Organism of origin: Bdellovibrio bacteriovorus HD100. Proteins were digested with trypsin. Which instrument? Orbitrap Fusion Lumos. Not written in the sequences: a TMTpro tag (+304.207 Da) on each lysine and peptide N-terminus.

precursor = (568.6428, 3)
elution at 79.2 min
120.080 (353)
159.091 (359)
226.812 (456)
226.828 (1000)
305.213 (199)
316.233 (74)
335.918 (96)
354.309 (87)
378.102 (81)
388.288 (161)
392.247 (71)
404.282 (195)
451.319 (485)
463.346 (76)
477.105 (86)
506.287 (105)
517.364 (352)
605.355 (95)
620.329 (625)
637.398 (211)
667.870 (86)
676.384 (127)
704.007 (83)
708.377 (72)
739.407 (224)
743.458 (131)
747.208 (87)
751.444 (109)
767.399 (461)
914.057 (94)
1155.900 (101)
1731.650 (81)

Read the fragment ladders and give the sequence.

The uncharged mass of the precursor at m/z 568.6428 (3+) is 1702.907 Da.

From a start of water plus a proton (19.018), the y ions read from the C-terminal end:
y1 451.319: +432.301 = K(+304.21)
y2 637.398: +186.079 = W
y3 751.444: +114.046 = N
MH+ minus the last y ion: 952.47 = an open gap

b series from the N-terminal end, starting value H+ (1.007):
b1 392.247: +391.240 = S with the terminal +304.21
b2 506.287: +114.040 = N
b3 620.329: +114.042 = N
b4 767.399: +147.070 = F

Joining the ladders at b 767.399 and y 751.444: 186.08 = W

The assignment is SNNFWNWK, and calculation gives its mass as 1702.908 Da.

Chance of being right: 0.99
Peaks accounted for: immonium F = 120.080 | immonium W = 159.091 | intact tag = 305.213 | b1 = 392.247 | y1 = 451.319 | b2 = 506.287 | b3 = 620.329 | y2 = 637.398 | a4 = 739.407 | y3 = 751.444 | b4 = 767.399